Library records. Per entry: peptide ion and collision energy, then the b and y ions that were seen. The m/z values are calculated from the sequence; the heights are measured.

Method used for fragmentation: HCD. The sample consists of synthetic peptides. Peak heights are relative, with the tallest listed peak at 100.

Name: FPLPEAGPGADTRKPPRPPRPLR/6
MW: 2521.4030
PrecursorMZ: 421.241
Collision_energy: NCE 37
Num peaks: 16
175.119 63 y1
245.128 70 b2
271.182 9 y4²⁺
358.213 62 b3
362.561 10 y9³⁺
368.235 54 y6²⁺
385.256 19 y3
405.260 13 y10³⁺
455.265 40 b4
490.976 94 y12³⁺
543.338 34 y9²⁺
552.997 19 y14³⁺
572.004 100 y15³⁺
584.308 66 b5
604.355 16 y16³⁺
735.462 18 y6

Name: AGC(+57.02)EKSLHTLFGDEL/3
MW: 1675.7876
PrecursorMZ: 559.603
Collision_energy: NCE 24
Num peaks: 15
132.102 44 y1
261.145 2 y2
289.096 2 b3
418.139 1 b4
442.208 1 b8²⁺
492.732 3 b9²⁺
549.274 8 b10²⁺
622.808 10 b11²⁺
651.319 8 b12²⁺
708.832 62 b13²⁺
746.350 1 b7
773.354 100 b14²⁺
883.409 2 b8
984.457 2 b9
1097.541 2 b10

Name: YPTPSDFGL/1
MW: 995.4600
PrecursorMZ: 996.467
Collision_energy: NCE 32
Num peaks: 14
189.123 2 y2
261.123 17 b2
336.192 5 y3
362.171 17 b3
451.219 4 y4
459.224 1 b4
538.251 3 y5
546.256 5 b5
635.304 100 y6
661.283 17 b6
736.351 10 y7
808.351 5 b7
833.404 12 y8
865.373 3 b8

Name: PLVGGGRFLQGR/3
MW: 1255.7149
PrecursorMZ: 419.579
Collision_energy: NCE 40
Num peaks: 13
175.119 39 y1
211.144 33 b2
232.140 12 y2
360.199 15 y3
388.730 2 y6²⁺
417.241 2 y7²⁺
445.751 5 y8²⁺
473.283 17 y4
474.262 52 y9²⁺
523.796 100 y10²⁺
580.338 55 y11²⁺
620.352 28 y5
947.517 1 y9

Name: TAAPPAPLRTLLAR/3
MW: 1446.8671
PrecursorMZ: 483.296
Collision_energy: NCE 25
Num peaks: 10
173.092 27 b2
175.119 1 y1
244.129 12 b3
341.182 1 b4
470.309 2 y8²⁺
505.827 1 y9²⁺
554.353 52 y10²⁺
602.880 100 y11²⁺
638.398 54 y12²⁺
673.917 5 y13²⁺

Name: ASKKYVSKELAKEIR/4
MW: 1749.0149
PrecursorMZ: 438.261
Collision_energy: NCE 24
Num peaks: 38
159.076 14 b2
175.119 7 y1
273.174 11 y4²⁺
287.171 2 b3
288.203 32 y2
289.668 6 b5²⁺
308.692 5 y5²⁺
339.203 18 b6²⁺
358.549 11 y9³⁺
365.235 21 y6²⁺
391.571 9 y10³⁺
402.568 5 b11³⁺
415.266 7 b4
417.246 52 y3
429.756 25 y7²⁺
445.266 44 b12³⁺
445.926 32 y11³⁺
446.766 9 b8²⁺
488.280 21 b13³⁺
488.624 46 y12³⁺
493.803 14 y8²⁺
511.287 15 b9²⁺
525.975 11 b14³⁺
531.323 78 y13³⁺
537.319 92 y9²⁺
545.341 14 y4
560.333 100 y14³⁺
567.830 8 b10²⁺
578.330 8 b5
586.854 17 y10²⁺
603.348 25 b11²⁺
616.378 8 y5
667.396 5 b12²⁺
668.385 13 y11²⁺
677.398 4 b6
729.462 3 y6
732.433 10 y12²⁺
858.504 2 y7

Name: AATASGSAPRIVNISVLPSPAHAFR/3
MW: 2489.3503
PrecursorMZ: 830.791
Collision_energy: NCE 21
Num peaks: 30
175.119 2 y1
244.129 2 b3
315.166 3 b4
349.690 4 y6²⁺
393.224 3 y3
402.198 2 b5
441.733 27 y8²⁺
498.275 14 y9²⁺
547.809 2 y10²⁺
591.325 2 y11²⁺
598.823 9 b13²⁺
617.289 3 b8
655.365 14 b14²⁺
698.373 3 y6
698.881 16 b15²⁺
748.415 10 b16²⁺
785.405 5 y7
804.957 19 b17²⁺
882.458 100 y8
896.999 6 b19²⁺
995.542 17 y9
1016.576 4 y19²⁺
1045.087 12 y20²⁺
1082.595 4 b12
1088.603 11 y21²⁺
1094.611 5 y10
1124.121 4 y22²⁺
1181.643 5 y11
1495.823 3 b16
1608.907 7 b17

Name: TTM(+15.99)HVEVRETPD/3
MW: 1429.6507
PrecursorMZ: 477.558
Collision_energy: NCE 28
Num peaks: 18
203.103 19 b2
231.098 100 y2
423.204 4 y7²⁺
485.742 9 b8²⁺
487.197 9 b4
541.267 28 y9²⁺
550.264 37 b9²⁺
586.265 4 b5
600.788 97 b10²⁺
614.785 40 y10²⁺
617.289 7 y5
665.309 39 y11²⁺
715.308 5 b6
716.357 16 y6
845.400 22 y7
944.468 16 y8
1081.527 6 y9
1099.520 4 b9

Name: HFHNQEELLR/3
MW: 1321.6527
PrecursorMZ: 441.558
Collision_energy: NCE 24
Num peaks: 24
175.119 31 y1
201.147 3 y3²⁺
211.600 13 b3²⁺
268.622 39 b4²⁺
285.135 28 b2
288.203 29 y2
332.651 92 b5²⁺
394.219 3 y6²⁺
397.172 59 b6²⁺
401.287 52 y3
422.194 28 b3
451.241 7 y7²⁺
461.694 28 b7²⁺
518.236 12 b8²⁺
519.770 7 y8²⁺
530.330 100 y4
536.236 20 b4
593.304 24 y9²⁺
659.372 92 y5
664.295 5 b5
787.431 21 y6
793.338 3 b6
901.474 9 y7
922.380 2 b7

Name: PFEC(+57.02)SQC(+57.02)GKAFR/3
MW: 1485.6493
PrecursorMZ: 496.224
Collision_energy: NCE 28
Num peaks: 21
175.119 6 y1
245.128 17 b2
289.674 2 y5²⁺
322.187 3 y2
369.689 4 y6²⁺
374.171 6 b3
393.224 14 y3
433.719 1 y7²⁺
477.235 11 y8²⁺
521.319 4 y4
534.202 2 b4
557.250 41 y9²⁺
578.341 13 y5
621.234 2 b5
621.771 85 y10²⁺
695.306 100 y11²⁺
738.372 14 y6
749.292 2 b6
866.430 4 y7
953.462 9 y8
1113.493 4 y9

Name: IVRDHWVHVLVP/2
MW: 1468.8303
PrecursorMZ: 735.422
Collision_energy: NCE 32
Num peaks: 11
116.071 19 y1
215.139 4 y2
332.213 5 y6²⁺
404.217 4 b6²⁺
453.751 7 b7²⁺
522.280 100 b8²⁺
571.815 82 b9²⁺
628.357 48 b10²⁺
677.891 18 b11²⁺
807.426 6 b6
906.494 33 b7

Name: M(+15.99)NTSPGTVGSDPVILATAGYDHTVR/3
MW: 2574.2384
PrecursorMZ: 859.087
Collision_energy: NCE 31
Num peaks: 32
175.119 26 y1
262.086 75 b2
363.133 40 b3
375.235 7 y3
424.206 7 y7²⁺
450.165 27 b4
459.725 7 y8²⁺
510.249 9 y9²⁺
512.294 50 y4
545.767 6 y10²⁺
602.309 14 y11²⁺
627.321 14 y5
658.852 7 y12²⁺
756.912 18 y14²⁺
790.384 16 y6
804.356 10 b8
847.406 69 y7
886.452 17 y17²⁺
918.443 56 y8
935.987 7 y18²⁺
986.510 9 y19²⁺
1015.021 8 y20²⁺
1019.490 64 y9
1063.547 100 y21²⁺
1090.528 65 y10
1107.063 15 y22²⁺
1203.612 58 y11
1259.557 12 b13
1316.696 22 y12
1372.641 9 b14
1512.817 52 y14
1771.897 9 y17

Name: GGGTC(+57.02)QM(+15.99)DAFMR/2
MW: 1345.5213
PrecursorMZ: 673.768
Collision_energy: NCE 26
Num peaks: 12
172.072 12 b3
175.119 34 y1
273.119 18 b4
306.159 29 y2
453.228 16 y3
537.712 67 y8²⁺
588.236 35 y9²⁺
616.746 17 y10²⁺
639.292 9 y5
786.327 100 y6
914.386 75 y7
1074.417 63 y8

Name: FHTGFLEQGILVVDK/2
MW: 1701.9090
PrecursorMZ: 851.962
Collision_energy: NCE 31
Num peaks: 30
147.113 13 y1
262.140 24 y2
285.135 100 b2
361.208 24 y3
386.182 17 b3
443.204 5 b4
460.277 13 y4
509.243 4 b9²⁺
565.785 5 b10²⁺
573.361 14 y5
590.272 7 b5
622.327 3 b11²⁺
686.445 1 y6
703.356 6 b6
743.466 10 y7
778.428 14 y14²⁺
832.399 5 b7
871.525 5 y8
960.457 5 b8
1000.567 9 y9
1017.479 11 b9
1113.651 8 y10
1130.563 14 b10
1243.647 11 b11
1260.720 4 y11
1317.741 17 y12
1342.715 8 b12
1418.789 28 y13
1441.784 2 b13
1556.811 1 b14